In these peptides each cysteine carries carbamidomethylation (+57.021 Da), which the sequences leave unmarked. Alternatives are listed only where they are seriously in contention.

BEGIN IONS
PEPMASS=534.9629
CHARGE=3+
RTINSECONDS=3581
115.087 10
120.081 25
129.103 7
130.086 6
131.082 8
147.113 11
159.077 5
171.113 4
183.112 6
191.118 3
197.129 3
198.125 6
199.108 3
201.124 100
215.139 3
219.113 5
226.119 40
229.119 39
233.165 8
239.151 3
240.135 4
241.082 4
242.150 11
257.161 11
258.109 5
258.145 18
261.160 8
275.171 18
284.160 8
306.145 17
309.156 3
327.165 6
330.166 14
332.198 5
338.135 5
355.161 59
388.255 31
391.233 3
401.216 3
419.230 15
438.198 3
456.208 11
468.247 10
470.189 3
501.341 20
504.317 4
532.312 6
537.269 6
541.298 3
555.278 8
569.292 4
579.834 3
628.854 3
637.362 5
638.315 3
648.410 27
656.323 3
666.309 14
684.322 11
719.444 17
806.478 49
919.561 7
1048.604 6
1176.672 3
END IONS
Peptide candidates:
1. DLTPQEISAFILQK (very high)
Modified residues: none
Error: +0.2 ppm
Intensity explained: 91%
Bonds covered: 12 of 13
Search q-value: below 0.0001
Source protein: Chaperone protein DnaK (dnaK, Q0RBC4)
Taxon: Frankia alni
Precursor neutral mass: 1601.867 Da
Stretches of unproven order: D1-L2
Ion assignments:
201.124  a2
355.161  internal-PQE
806.478  y7
226.119  internal-PQ
229.119  b2
388.255  y3
648.410  y5
120.081  immonium F
501.341  y4
275.171  y2
258.145  y2-NH3
719.444  y6
306.145  internal-SAF
419.230  internal-ISAF
330.166  b3
666.309  b6-H2O
242.150  internal-LQ
684.322  b6
456.208  internal-TPQE
257.161  y2-H2O
147.113  y1
468.247  internal-PQEI
261.160  internal-FI
233.165  internal-FI-CO
131.082  internal-SA-CO
555.278  b5
129.103  y1-H2O
919.561  y8
537.269  b5-H2O
1048.604  y9
130.086  y1-NH3
327.165  internal-TPQ
198.125  internal-PQ-CO
637.362  y11 2+
159.077  internal-SA
258.109  internal-QE
219.113  internal-AF
332.198  internal-AFI
171.113  internal-TP-CO
191.118  internal-AF-CO
199.108  internal-TP
656.323  a6
309.156  internal-TPQ-H2O
579.834  y10-H2O 2+
215.139  internal-LT
1176.672  y10
628.854  y11-NH3 2+
197.129  internal-LT-H2O

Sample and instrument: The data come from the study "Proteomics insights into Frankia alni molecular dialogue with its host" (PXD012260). In terms of species, the sample is from Frankia alni ACN14a. The sample: strain: ACN14a. The digest was prepared with trypsin. The measurements were made on Q Exactive.